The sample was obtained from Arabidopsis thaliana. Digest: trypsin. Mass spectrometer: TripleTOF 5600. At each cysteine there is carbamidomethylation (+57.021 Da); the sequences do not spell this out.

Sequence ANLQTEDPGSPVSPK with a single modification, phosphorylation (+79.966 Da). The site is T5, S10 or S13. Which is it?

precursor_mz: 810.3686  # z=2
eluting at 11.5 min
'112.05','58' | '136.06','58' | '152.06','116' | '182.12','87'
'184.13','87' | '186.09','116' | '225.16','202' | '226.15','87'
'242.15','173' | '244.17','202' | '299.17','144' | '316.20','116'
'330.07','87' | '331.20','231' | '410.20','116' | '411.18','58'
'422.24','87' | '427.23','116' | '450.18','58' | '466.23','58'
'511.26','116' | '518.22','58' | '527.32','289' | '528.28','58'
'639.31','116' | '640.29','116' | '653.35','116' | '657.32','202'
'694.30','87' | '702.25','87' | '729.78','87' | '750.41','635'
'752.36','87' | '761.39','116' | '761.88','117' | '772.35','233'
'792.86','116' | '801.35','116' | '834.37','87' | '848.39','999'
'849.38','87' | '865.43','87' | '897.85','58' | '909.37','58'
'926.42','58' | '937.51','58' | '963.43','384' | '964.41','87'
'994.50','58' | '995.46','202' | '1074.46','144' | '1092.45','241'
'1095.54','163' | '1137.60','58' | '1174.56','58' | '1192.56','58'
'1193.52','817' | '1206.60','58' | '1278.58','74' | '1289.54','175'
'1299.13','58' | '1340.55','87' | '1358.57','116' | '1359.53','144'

The modification sits at S10, so the peptide is ANLQTEDPGS(+79.97)PVSPK. For y3 at 331.20, y5 at 527.32 and b12 at 1289.54, S10 gives a match and placement on S13 gives none. The observation of y8 at 848.39, y9 at 963.43 and y10 at 1092.45 is consistent with S10 and inconsistent with T5.

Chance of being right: 0.99
Peak assignments:
  226.15 y2-H2O
  242.15 internal LQ
  244.17 y2
  299.17 b3
  331.20 y3
  410.20 b4-NH3
  427.23 b4
  511.26 b5-NH3
  527.32 y5
  528.28 b5
  639.31 b6-H2O
  640.29 b6-NH3
  653.35 y7-H3PO4
  657.32 b6
  750.41 y8-H3PO4
  761.39 parent-H3PO4++
  772.35 b7
  801.35 parent-H2O++
  848.39 y8
  865.43 y9-H3PO4
  926.42 b9
  963.43 y9
  994.50 y10-H3PO4
  995.46 b10-H3PO4
  1074.46 y10-H2O
  1092.45 y10
  1095.54 y11-H3PO4
  1193.52 y11
  1278.58 b13-H3PO4
  1289.54 b12
  1358.57 b13-H2O
  1359.53 b13-NH3